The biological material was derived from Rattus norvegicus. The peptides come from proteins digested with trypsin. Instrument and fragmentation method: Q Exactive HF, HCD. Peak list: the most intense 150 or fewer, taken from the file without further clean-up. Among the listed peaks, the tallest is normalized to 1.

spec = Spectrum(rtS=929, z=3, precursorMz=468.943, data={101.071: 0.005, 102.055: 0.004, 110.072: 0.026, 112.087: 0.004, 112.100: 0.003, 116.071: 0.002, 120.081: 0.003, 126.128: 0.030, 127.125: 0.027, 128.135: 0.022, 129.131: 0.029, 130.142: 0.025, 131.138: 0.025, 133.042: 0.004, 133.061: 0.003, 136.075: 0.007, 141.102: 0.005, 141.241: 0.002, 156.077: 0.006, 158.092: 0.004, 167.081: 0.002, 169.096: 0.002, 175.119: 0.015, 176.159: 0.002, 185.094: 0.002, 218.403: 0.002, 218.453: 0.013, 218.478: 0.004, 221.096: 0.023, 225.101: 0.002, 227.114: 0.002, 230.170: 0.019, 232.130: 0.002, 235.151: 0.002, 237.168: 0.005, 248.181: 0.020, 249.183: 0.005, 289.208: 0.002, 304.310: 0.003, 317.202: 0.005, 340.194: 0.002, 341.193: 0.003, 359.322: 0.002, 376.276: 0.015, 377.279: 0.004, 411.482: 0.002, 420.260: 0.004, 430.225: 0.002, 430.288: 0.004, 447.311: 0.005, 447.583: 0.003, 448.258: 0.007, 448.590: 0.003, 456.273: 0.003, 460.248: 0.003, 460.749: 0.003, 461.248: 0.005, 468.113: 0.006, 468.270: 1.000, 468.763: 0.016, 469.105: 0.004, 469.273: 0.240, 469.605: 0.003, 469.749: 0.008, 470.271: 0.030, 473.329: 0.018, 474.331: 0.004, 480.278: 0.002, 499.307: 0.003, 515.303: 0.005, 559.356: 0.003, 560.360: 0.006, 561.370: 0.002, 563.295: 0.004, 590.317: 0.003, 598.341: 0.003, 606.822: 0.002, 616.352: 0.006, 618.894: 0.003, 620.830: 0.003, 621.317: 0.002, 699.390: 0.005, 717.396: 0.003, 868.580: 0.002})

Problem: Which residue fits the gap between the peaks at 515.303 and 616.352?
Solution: The interval measures 101.049 and matches threonine (T), residue mass 101.048.

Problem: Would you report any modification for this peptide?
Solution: Yes, report a TMT 6/10/11-plex tag on the N-terminus and a TMT 6/10/11-plex tag on K9.

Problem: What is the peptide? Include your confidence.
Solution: (+229.16)-SPTTTQSPK(+229.16)
Reliability: firm, 99%
Alternatives: none

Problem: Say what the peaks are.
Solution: y1 (376.28), y2 (473.33), y2^2 (237.17), y3 (560.36), b1 (317.20), b3 (515.30), b4 (616.35), b5 (717.40), b4-18 (598.34), b5-18 (699.39), a1 (289.21), immonium Q (101.07), cleaved tag (230.17), reporter (126.13), reporter (127.13), reporter (128.14), reporter (129.13), reporter (130.14), reporter (131.14), y1 isotope (377.28), y2 isotope (474.33)

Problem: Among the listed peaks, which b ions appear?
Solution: b1, b3, b4 and b5.

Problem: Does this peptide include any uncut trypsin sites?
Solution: Missed sites: 0.

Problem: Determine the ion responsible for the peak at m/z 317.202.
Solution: The ion b1 gives the peak at m/z 317.202; it corresponds to the first residue (S), charge 1+.

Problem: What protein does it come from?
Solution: E3 ubiquitin-protein ligase TRIP12 (Trip12, F1LP64), residues 1063 to 1071.